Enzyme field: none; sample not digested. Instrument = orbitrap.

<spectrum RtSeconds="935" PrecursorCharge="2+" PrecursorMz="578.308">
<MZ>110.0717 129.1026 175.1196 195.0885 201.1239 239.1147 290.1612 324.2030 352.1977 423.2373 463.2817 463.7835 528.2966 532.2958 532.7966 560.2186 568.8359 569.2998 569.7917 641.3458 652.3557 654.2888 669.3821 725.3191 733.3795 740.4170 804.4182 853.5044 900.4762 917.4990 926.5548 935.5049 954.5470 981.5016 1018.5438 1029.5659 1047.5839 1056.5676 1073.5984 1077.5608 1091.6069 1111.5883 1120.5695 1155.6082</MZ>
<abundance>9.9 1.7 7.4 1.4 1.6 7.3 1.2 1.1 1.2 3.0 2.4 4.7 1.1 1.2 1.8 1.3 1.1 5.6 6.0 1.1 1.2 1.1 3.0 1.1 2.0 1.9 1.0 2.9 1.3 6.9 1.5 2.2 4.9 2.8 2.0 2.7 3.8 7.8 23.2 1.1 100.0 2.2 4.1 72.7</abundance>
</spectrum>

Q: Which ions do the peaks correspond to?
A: 175.1196 y1 +R, 733.3795 y6, 804.4182 y7 +A, 917.4990 y8 +I, 1018.5438 y9 +T, 239.1147 b2 +HT, 352.1977 b3 +I, 423.2373 b4 +A, 981.5016 b9, 669.3821 y6-CH4SO, 740.4170 y7-CH4SO, 853.5044 y8-CH4SO, 900.4762 y8-NH3, 954.5470 y9-CH4SO, 324.2030 a3, 569.2998 prec-H2O²⁺, 569.7917 prec-NH3²⁺, 1155.6082 prec, 110.0717 immonium H

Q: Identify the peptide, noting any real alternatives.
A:
#1 HTIAPM[+15.9949]GTRR, 0.99

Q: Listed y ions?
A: y1, y6, y7, y8 and y9.